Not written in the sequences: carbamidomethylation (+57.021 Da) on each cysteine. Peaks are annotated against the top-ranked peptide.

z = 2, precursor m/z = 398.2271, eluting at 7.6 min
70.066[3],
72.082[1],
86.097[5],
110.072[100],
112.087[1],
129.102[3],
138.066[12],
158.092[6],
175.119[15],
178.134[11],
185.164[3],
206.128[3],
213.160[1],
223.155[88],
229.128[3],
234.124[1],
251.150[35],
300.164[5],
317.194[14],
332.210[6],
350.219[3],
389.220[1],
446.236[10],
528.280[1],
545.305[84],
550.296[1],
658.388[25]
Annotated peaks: 110.072 imm(H); 223.155 a2; 545.305 y5; 251.150 b2; 658.388 y6; 175.119 y1; 317.194 y3; 446.236 y4; 158.092 y1-NH3; 332.210 b3-H2O; 86.097 imm(L/I); 300.164 y3-NH3; 229.128 y2-NH3; 350.219 b3; 185.164 int. LV-CO; 112.087 imm(R-NH3); 72.082 imm(V); 389.220 parent-H2O(2+); 528.280 y5-NH3; 550.296 b5; 213.160 int. LV
Ranked matches:
- HLVEAAR (possible, 50%)
- HIVEAAR (possible, 50%)
The sequence fits with Ile and with Leu.
Observed mass: 794.440 Da

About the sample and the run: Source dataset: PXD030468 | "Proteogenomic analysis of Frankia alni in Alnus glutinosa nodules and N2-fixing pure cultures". The sample derives from Frankia alni. Pellets lysed in LDS buffer with bead-beating, short SDS-PAGE, single-band in-gel reduction, iodoacetamide alkylation and trypsin digestion. NanoLC C18 60 min gradient on a Q Exactive HF, Top20 data-dependent acquisition, spectral counting. Recorded for this sample: strain: ACN14a. Enzyme: trypsin. The spectra were recorded on Q Exactive HF.